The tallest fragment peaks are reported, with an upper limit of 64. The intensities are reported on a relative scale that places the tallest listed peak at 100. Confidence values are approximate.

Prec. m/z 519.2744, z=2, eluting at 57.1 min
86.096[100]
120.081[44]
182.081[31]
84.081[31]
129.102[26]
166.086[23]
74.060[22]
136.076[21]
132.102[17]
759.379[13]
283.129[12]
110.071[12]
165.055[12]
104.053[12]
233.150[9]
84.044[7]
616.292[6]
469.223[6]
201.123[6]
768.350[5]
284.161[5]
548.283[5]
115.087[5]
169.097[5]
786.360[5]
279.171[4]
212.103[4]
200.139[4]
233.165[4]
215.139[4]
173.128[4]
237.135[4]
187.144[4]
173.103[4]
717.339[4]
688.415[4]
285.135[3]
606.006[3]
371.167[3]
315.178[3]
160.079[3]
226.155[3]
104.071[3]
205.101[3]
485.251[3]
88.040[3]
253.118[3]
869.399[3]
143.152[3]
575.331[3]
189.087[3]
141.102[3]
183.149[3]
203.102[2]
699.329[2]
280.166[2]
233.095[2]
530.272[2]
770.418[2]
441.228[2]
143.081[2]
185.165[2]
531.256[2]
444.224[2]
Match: KAFNSPNLF
Reliability: confident
Next best: nothing close
Chemical formula: C49H72N12O13; Intensity explained: 41%; Cleavages seen: 4 of 8; Protein: Zinc finger protein 101 (ZNF101, Q8IZC7); Species: Homo sapiens; Observed mass: 1036.534 Da; Residues the ladder does not order: K1-A2, F3-S5, P6-N7
Fragment assignments: 84.081 [K-NH3 immonium]; 86.096 [L/I immonium]; 120.081 [F immonium]; 166.086 [y1]; 200.139 [b2]; 279.171 [y2]; 444.224 [b4-NH3]; 530.272 [b5-H2O]; 531.256 [b5-NH3]; 548.283 [b5]; 759.379 [b7]

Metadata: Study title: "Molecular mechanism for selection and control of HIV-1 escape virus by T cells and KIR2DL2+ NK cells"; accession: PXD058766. Species in the dataset: Homo sapiens and Human immunodeficiency virus 1. Conditions of this sample: strain: CD4.221-C*12:02; material: B lymphoblastoid cells; treatment: HIV-1 NL4-3 PolV472A infection; genotype: virus Pol V472A mutant; time: 3 days post infection; extract: HLA class I peptides (W6/32 immunoprecipitation); fraction: even fraction pool. Was there a digestion step? No, the peptides were measured without protease treatment. The mass spectrometer used for acquisition was Q Exactive HF.